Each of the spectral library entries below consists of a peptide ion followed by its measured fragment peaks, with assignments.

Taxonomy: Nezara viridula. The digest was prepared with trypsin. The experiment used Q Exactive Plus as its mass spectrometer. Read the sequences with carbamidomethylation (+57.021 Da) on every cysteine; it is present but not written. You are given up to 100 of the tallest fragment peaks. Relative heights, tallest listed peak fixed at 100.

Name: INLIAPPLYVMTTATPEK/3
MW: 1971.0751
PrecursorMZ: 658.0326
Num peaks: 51
136.075 81 Y immonium
141.101 7 internal AP-CO
147.112 17 y1
169.096 6 internal AP
183.112 5
187.144 29
199.107 5 internal TP
200.139 7 a2
203.121 5
215.138 6
227.102 8 internal PE
228.133 100 b2
235.144 8 internal YV-CO
263.138 20 internal YV
266.148 5 internal APP
276.155 8 y2
296.196 7
308.195 26 internal PPL
311.698 6
341.217 60 b3
342.214 5
360.226 7
367.228 5
373.206 83 y3
409.278 17
412.255 28 internal NLIA
443.265 6
471.256 23 internal PPLY
474.255 29 y4
508.318 6
525.334 32 b5
536.281 6
545.289 20 y5
570.329 20 internal PPLYV
622.390 9 b6
646.337 30 y6
715.368 22 y13-H2O++
724.377 49 y13++
729.377 7 y7-H2O
747.386 71 y7
832.527 57 b8
860.414 7 y8-H2O
878.426 78 y8
882.489 6
977.490 23 y9
995.590 25 b9
1071.568 10
1100.652 24
1101.669 9
1140.559 20 y10
1350.690 7 y12
Probability correct: 98%

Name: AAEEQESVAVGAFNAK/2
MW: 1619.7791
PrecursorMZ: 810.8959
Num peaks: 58
115.086 17 a2
120.081 3 F immonium
129.102 4 y1-H2O
143.081 39 b2
147.112 11 y1
200.103 4
201.087 7 internal AE
218.150 4 y2
240.097 5 internal EQ-H2O
241.082 14 internal EE-H2O
258.107 23 internal EQ
259.093 14 internal EE
272.124 24 b3
294.180 5
299.171 22 internal AVGA
311.172 3
315.166 5 y3-NH3
330.130 7 internal AEE
332.190 22 y3
347.170 6
362.203 4
365.218 18
369.139 25 internal EEQ-H2O
383.157 5 b4-H2O
387.153 15 internal EEQ
389.216 3 y8++
401.166 17 b4
418.201 7
440.175 6
446.239 14
461.215 5
461.443 3
479.263 24 y4
489.284 4
512.286 13
517.273 24
529.227 13 b5
550.299 12 y5
601.815 5 y12-H2O++
607.319 100 y6
640.351 6
658.273 14 b6
664.349 5
706.386 48 y7
727.302 4 b7-H2O
745.301 7 b7
777.425 96 y8
793.436 4
801.931 4
826.362 14 b8-H2O
844.363 4 b8
876.496 32 y9
963.519 67 y10
964.538 23
1092.569 54 y11
1203.603 15 y12-NH3
1220.633 18 y12
1349.665 6 y13
Probability correct: 99%

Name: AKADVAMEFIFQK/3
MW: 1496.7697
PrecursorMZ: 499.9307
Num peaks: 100
104.053 57 M immonium
111.044 10
120.081 100 F immonium
129.102 42 y1-H2O
130.086 17 y1-NH3
131.071 4
133.086 51
136.075 4
143.118 46
147.113 18 y1
151.096 4
155.070 5
159.091 4
165.102 9
171.113 21
175.119 24
177.112 12
181.097 10
195.123 4
197.129 4
199.180 11
200.139 12 b2
201.123 9
203.117 3
209.092 14
212.139 4
221.127 19
223.143 12
228.135 10
233.096 6
233.165 25
239.149 12
239.173 3
240.134 5
242.149 5
243.124 3
249.122 20
255.145 26
257.161 14 y2-H2O
258.145 25 y2-NH3
259.107 5
261.090 15
261.159 17
271.176 5 b3
275.171 18 y2
276.134 33
277.117 5
286.138 9 internal ADV
288.202 5
294.182 5
295.177 3
299.172 23
312.177 5
322.212 4
332.129 3 internal AME
353.218 5
357.176 14 internal ADVA
368.192 4 b4-H2O
386.200 5 b4
387.203 16
390.202 5 internal EFI
399.706 14
406.745 31
407.253 5
411.246 9
413.184 4
422.239 66 y3
442.228 6
457.236 4
458.308 35
473.239 12
485.270 31 b5
513.265 5
518.293 3 y4-NH3
523.762 14
528.314 5 a6
528.756 3
535.326 36 y4
538.301 4 b6-H2O
539.302 16
556.307 64 b6
580.306 4
589.349 38
650.340 4
667.364 20
682.393 51 y5
687.347 22 b7
702.432 41
730.381 12
738.403 3
793.418 13 y6-H2O
798.403 22
799.396 10
811.434 32 y6
813.451 15
816.388 14 b8
830.491 42
942.473 11 y7
945.472 5
963.455 4 b9
Probability correct: 99%

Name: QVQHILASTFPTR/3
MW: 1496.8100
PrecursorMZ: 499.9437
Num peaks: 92
110.071 4 H immonium
111.044 2
120.081 49 F immonium
126.055 1
129.102 4
131.070 2
133.086 4
136.075 2
143.081 2
147.112 2
161.092 1 internal ST-CO
171.076 1 internal ST-H2O
175.119 11 y1
183.113 5
183.149 3
187.113 9 y3++
189.086 2 internal ST
191.118 11
200.139 5 a2
201.123 4
210.124 1 b2-H2O
219.112 5
221.128 5
224.125 2
228.132 1 b2
238.123 5 b4-H2O++
249.098 3
260.648 4 y4++
266.124 2 internal QH
272.138 2
276.166 4 y2
280.669 4
281.164 3
294.666 10 b5-H2O++
303.670 3 b5++
311.178 4
318.144 1
336.678 2
337.210 2
337.709 2
338.181 4 b3-H2O
341.697 21
343.208 3
346.216 3
351.208 8 b6-H2O++
356.192 8 b3
373.219 62 y3
379.206 2 internal QHI
386.726 7 b7-H2O++
390.223 100
393.187 2
421.236 2
447.243 4
448.229 4
458.258 2
472.253 6
475.240 24 b4-H2O
476.227 15 b4-NH3
493.249 9 b4
494.262 3 precursor-NH3+++
503.261 2 y4-NH3
520.287 23 y4
522.786 1
561.312 5
571.819 1 y10++
578.338 1 a5
585.333 6
588.324 7 b5-H2O
589.309 23 b5-NH3
606.333 7 b5
621.334 15 y5
626.838 2 y11-H2O++
671.360 3
672.349 7
682.387 24
690.355 1 y6-H2O
702.394 14 b6-NH3
708.365 27 y6
719.426 3 b6
743.385 4
761.393 3 y7-H2O
773.430 9 b7-NH3
779.410 41 y7
790.456 3 b7
842.453 4
860.463 1 b8-NH3
874.481 1 y8-H2O
892.488 12 y8
925.489 5
942.507 1
943.498 2
1005.567 2 y9
Probability correct: 99%

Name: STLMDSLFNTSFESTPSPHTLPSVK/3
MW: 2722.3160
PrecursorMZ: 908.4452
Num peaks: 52
189.087 14 b2
216.098 7 internal NT
217.136 6 internal LM-CO
227.176 5
245.130 4 internal LM
247.075 5 internal MD
262.120 5 internal FN
284.160 88 b3-H2O
298.139 5 internal DSL-H2O
302.171 35 b3
316.150 5 internal DSL
360.156 9 internal LMD
364.149 5 internal SFE
430.266 68 y4
432.188 6
433.210 4 b4
439.759 5 y8++
447.184 4
461.210 4 internal TLMD
463.215 5
496.245 5
531.800 20 y10++
543.350 18 y5
615.320 5
617.257 7 b6-H2O
644.398 6 y6
712.333 5
730.338 7 b7-H2O
805.355 7
807.408 5 y15++
857.936 6 y16++
878.513 26 y8
893.892 8
906.439 6 y17-NH3++
914.955 20 y17++
965.558 6
970.983 5
979.983 14 y18-NH3++
988.489 22 y18++
1045.035 6 y19++
1045.551 13 y10-NH3
1062.596 100 y10
1088.542 7 y20++
1137.544 6 y21-NH3++
1146.063 17 y21++
1163.645 20 y11
1211.575 14 y22++
1250.679 29 y12
1251.665 16
1379.703 28 y13
1526.776 20 y14
1613.816 18 y15
Probability correct: 99%